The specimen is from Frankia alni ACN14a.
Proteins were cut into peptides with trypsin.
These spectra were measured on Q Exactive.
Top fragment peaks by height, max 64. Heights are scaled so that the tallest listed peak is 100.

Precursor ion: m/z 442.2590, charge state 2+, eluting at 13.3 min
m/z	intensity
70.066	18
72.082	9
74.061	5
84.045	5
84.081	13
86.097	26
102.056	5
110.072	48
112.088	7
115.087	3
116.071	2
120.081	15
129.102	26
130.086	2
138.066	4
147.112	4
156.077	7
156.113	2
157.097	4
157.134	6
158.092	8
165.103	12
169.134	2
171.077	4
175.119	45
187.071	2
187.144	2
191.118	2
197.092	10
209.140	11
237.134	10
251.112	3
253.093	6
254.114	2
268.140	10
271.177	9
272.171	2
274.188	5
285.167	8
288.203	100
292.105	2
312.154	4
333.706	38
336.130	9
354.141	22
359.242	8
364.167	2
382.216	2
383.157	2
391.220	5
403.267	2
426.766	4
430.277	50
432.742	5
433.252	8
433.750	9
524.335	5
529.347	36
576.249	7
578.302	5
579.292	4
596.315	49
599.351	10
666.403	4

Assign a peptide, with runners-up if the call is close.
* QRPVDLR - 0.90

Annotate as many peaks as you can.
288.203 -> y(2), 596.315 -> b(5), 175.119 -> y(1), 86.097 -> Imm-L/I, 70.066 -> Imm-P, 268.140 -> b(2)-NH3, 599.351 -> y(5), 271.177 -> y(2)-NH3, 72.082 -> Imm-V, 433.750 -> precursor-NH3(2+), 433.252 -> precursor-H2O(2+), 158.092 -> y(1)-NH3, 285.167 -> b(2), 112.088 -> Imm-R-NH3, 578.302 -> b(5)-H2O, 84.045 -> Imm-Q-NH3, 312.154 -> int. PVD, 579.292 -> b(5)-NH3, 382.216 -> b(3)
Probably co-isolated: TDHVAALR (2+), giving 354.141 -> b(3), 359.242 -> y(3), 430.277 -> y(4), 529.347 -> y(5), 666.403 -> y(6)